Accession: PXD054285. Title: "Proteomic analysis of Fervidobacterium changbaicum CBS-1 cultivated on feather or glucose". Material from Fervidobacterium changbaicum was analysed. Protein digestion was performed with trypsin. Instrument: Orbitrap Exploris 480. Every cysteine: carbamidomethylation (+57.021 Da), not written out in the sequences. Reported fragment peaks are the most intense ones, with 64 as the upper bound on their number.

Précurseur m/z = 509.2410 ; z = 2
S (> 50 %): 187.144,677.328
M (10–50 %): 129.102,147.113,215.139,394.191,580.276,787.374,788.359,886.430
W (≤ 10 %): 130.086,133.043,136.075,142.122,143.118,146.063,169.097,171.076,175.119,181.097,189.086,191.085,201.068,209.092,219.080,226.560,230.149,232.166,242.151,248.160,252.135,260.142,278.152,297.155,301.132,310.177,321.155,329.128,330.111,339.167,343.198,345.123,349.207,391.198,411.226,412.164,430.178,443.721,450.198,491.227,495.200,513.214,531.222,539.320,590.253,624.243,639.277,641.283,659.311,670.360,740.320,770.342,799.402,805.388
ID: MSEMKYTK
Match confidence: almost certain
Modified residues: none; Elemental formula: C43H72N10O14S2; Precursor error: +0.4 ppm; Intensity explained: 17%; Backbone bonds with an ion: 7 of 7; Protein: BMP family ABC transporter substrate-binding protein (CBS1_08005, A0ABX5QT34); Protein positions: 313-320; Protein's organism: Fervidobacterium changbaicum; Neutral mass: 1016.467 Da; Residues the ladder does not order: none
Ion assignments: 129.102 y1-H2O | 130.086 y1-NH3 | 136.075 Y immonium | 147.113 y1 | 191.085 a2 | 201.068 b2-H2O | 219.080 b2 | 230.149 y2-H2O | 248.160 y2 | 330.111 b3-H2O | 391.198 y6-H2O++ | 411.226 y3 | 443.721 y7++ | 539.320 y4 | 670.360 y5 | 799.402 y6 | 886.430 y7